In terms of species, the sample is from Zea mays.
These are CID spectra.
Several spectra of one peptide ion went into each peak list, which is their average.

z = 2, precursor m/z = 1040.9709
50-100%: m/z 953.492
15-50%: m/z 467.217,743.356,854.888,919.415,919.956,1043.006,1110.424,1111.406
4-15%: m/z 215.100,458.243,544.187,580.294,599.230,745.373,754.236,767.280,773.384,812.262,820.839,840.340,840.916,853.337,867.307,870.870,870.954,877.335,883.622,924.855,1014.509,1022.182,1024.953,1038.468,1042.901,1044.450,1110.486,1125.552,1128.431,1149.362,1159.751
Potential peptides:
#1 ENEPEDEDGLPIYLYER (confidence 90%)
PTMs: none
Calculated monoisotopic mass: 2079.9273 Da
What each peak is: 953.492: y7; 854.888: y14^2; 467.217: y3; 743.356: y5; 1110.424: b10-H2O; 919.415: y15^2; 1111.406: b10-NH3; 1128.431: b10; 580.294: y4; 599.230: b5